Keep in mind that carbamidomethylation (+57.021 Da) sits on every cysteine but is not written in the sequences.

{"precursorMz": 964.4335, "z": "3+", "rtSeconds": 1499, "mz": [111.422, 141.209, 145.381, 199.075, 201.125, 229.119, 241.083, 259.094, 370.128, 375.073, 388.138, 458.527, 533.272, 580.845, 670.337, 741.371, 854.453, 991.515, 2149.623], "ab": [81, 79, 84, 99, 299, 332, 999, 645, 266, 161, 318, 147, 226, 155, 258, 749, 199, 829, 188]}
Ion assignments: 533.272 y(5); 670.337 y(6) +H; 741.371 y(7) +A; 854.453 y(8) +I; 991.515 y(9) +H; 229.119 b(2) +VE; 201.125 a(2); 241.083 EE-H2O internal; 259.094 EE internal; 370.128 EEE-H2O internal; 388.138 EEE internal
Best match: VEEEEEASLSQGGESSHDHIAHSEAAR
Reliability: 60%
Neutral mass: 2890.279 Da

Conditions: The origin of the sample is Homo sapiens. enzyme=trypsin. The fragments were produced by HCD.